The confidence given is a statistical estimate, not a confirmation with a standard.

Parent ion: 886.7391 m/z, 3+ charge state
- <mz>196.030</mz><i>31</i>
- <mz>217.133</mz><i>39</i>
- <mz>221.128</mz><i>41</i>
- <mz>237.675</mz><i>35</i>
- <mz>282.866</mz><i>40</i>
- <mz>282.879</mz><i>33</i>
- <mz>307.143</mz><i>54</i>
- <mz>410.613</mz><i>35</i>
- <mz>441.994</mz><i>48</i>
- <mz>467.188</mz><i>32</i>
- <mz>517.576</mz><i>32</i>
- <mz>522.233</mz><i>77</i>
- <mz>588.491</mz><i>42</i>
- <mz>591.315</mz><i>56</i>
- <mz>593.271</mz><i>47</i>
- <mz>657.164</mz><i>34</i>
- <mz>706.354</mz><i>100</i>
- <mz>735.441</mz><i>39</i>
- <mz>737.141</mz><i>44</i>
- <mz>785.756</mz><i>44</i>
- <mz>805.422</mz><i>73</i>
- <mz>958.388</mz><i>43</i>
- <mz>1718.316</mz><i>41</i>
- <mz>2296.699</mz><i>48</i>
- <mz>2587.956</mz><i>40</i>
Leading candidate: TFDGDFFQLPFTC[Carbamidomethyl]NYVLASQC[Carbamidomethyl]K - 90%
PTMs: carbamidomethylation on C13 and carbamidomethylation on C21; Explained intensity: 38%; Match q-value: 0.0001; Order not fixed by the main ion series: T1-Q8, L9-Y15, S19-Q20, C21-K22
Explained peaks: 221.128 is a2; 307.143 is y2; 522.233 is y4; 593.271 is y5; 706.354 is y6; 805.422 is y7; 958.388 is b8

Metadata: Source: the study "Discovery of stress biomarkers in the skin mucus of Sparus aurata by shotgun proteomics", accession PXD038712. Material from Sparus aurata was analysed. Recorded for this sample: material: skin mucus; treatment: hypoxia. Cleaved with trypsin. Acquisition was done on Q Exactive.